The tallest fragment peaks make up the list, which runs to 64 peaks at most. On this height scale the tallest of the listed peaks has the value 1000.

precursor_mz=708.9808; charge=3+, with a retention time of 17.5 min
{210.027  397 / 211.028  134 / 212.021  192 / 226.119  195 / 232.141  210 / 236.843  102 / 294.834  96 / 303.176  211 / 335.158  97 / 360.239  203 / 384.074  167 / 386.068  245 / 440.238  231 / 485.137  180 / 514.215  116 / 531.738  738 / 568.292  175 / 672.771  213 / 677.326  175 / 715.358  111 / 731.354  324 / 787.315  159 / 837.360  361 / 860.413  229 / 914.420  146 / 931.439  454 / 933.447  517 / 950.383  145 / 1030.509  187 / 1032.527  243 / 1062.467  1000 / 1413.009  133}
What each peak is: y2 (232.141) | y3 (360.239) | y6 (677.326) | y7 (837.360) | y9 (1062.467) | y9^2 (531.738) | b8 (787.315) | b9 (950.383)
Shortlist:
1) TPQSNSDGYIPQC(cam)SDDKGR - 90%
Calculated monoisotopic mass: 2123.9178 Da; Intensity explained: 37%; Bonds covered: 7 of 18; Measured neutral mass: 2123.921 Da

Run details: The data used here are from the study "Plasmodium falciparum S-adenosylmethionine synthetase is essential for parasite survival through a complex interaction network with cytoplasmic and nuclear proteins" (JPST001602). Recorded for this sample: organism: Plasmodium falciparum; strain: NF54; extract: streptavidin pull-down of biotinylated proteins; method: nanoLC-MS/MS Orbitrap Exploris 480 DDA positive mode. Enzyme used for proteolysis: trypsin. The data were collected using HCD fragmentation.